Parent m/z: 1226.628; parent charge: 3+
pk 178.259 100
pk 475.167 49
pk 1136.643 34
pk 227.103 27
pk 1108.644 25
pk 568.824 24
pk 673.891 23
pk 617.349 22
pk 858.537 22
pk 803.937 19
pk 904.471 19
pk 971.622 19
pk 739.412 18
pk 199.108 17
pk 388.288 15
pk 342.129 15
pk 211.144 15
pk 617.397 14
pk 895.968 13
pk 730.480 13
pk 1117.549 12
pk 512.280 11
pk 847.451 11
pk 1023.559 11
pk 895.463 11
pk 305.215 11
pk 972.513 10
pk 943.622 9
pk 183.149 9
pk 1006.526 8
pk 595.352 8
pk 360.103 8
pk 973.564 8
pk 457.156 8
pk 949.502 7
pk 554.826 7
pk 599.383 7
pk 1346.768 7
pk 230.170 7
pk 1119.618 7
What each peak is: int LP-CO at 183.149, int PE-CO at 199.108, int LP at 211.144, int PE at 227.103, tag ion at 305.215, int PED at 342.129, y3-H2O at 360.103, y4-H2O at 457.156, y4 at 475.167, b6²⁺ at 512.280, b7²⁺ at 568.824, int PSK[TMTpro]-H2O at 599.383, b8²⁺ at 617.349, int PSK[TMTpro] at 617.397, b9²⁺ at 673.891, int PSK[TMTpro]I at 730.480, b10²⁺ at 739.412, b11²⁺ at 803.937, b12²⁺ at 847.451, int PSK[TMTpro]IQ at 858.537, b13-H2O²⁺ at 895.463, b13-NH3²⁺ at 895.968, b13²⁺ at 904.471, b5-NH3 at 949.502, int PSK[TMTpro]IQL at 971.622, b6-NH3 at 1006.526, b6 at 1023.559, a7 at 1108.644, b7-NH3 at 1119.618, b7 at 1136.643, b9 at 1346.768
Putative IDs:
1) [TMTpro]-YREVNGLPIMESNYFDPSK[TMTpro]IQLPEDD, 0.90
Theoretical neutral mass: 3676.8580 Da
Share of listed intensity explained: 74%
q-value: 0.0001
From protein: NADH dehydrogenase [ubiquinone] 1 beta subcomplex subunit 11, mitochondrial (Ndufb11, O09111)
Protein positions: 126-151
Organism: Mus musculus
Measured neutral mass: 3676.862 Da

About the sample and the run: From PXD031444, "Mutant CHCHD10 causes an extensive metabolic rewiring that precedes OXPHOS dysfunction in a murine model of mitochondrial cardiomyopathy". Origin (species): Mus musculus. The sample: material: heart. Digest: trypsin. Peptides were fragmented with HCD and the spectra were recorded on Orbitrap Fusion Lumos.